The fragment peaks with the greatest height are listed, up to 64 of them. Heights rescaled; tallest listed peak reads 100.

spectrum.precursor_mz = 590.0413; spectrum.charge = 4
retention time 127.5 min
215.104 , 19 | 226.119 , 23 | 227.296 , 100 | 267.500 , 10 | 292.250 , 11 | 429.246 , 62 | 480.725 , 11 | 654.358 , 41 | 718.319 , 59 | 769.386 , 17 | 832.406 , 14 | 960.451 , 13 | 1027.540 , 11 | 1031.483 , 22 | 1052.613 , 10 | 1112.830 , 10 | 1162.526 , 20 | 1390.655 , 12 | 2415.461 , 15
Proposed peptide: RSMVDELEAMLDVVDPQPQGK
Match confidence: probable
Modifications: none | Calculated mass: 2356.1403 Da | Error: -1.8 ppm | Bond coverage: 8 of 20 | Precursor neutral mass: 2356.136 Da | Residues whose order the peaks leave open: R1-E6, L7-E8, L11-D12, P16-Q17, P18-K21
Fragment matches: 429.246 -> y4, 718.319 -> b6, 654.358 -> y6, 226.119 -> int. PQ, 1031.483 -> b9, 1162.526 -> b10, 215.104 -> int. VD, 769.386 -> y7, 960.451 -> b8, 1390.655 -> b12, 480.725 -> b8^2

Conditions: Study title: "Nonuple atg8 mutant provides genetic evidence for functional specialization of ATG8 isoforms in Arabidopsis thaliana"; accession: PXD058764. The sample derives from Arabidopsis thaliana. Experimental condition: strain: Col-0; material: seedlings, 7-day-old; extract: streptavidin pull-down of biotinylated proteins, on-bead trypsin digest. enzyme=trypsin. Instrument: Orbitrap Exploris 480, HCD.